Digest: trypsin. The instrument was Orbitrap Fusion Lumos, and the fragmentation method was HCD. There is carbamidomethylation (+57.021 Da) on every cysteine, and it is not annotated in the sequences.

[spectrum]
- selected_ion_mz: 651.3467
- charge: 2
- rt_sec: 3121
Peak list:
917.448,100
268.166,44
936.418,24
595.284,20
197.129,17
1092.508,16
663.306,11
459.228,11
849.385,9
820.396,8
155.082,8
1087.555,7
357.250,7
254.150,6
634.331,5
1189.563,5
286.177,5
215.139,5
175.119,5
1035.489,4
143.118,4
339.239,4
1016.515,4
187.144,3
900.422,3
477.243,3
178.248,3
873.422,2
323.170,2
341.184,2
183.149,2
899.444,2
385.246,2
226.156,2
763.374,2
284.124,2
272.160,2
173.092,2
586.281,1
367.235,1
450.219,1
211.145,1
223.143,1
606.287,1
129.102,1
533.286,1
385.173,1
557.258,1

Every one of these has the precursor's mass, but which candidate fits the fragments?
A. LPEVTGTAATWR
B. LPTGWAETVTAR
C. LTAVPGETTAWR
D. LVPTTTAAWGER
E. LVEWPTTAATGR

Result: C, LTAVPGETTAWR. Ion types: b and y; matched: 3 for A, 2 for B, 12 for C, 1 for D and 1 for E.

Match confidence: near certain
Explained peaks: 155.082 -> int PG, 173.092 -> int TA, 175.119 -> y(1), 187.144 -> a(2), 197.129 -> b(2)-H2O, 215.139 -> b(2), 254.150 -> int VPG, 268.166 -> b(3)-H2O, 272.160 -> int TAV, 284.124 -> int PGE, 286.177 -> b(3), 357.250 -> a(4), 367.235 -> b(4)-H2O, 385.173 -> int PGET, 385.246 -> b(4), 450.219 -> y(8)-H2O++, 459.228 -> y(8)++, 533.286 -> y(4), 557.258 -> int PGETTA, 634.331 -> y(5), 763.374 -> y(6), 820.396 -> y(7), 899.444 -> y(8)-H2O, 900.422 -> y(8)-NH3, 917.448 -> y(8), 1016.515 -> y(9), 1087.555 -> y(10)
Looks chimeric with: IPGVSWGESSQR/2 at m/z 651.83, with 211.145 -> b(2), 477.243 -> y(4), 606.287 -> y(5), 663.306 -> y(6), 849.385 -> y(7), 936.418 -> y(8), 1035.489 -> y(9), 1092.508 -> y(10), 1189.563 -> y(11)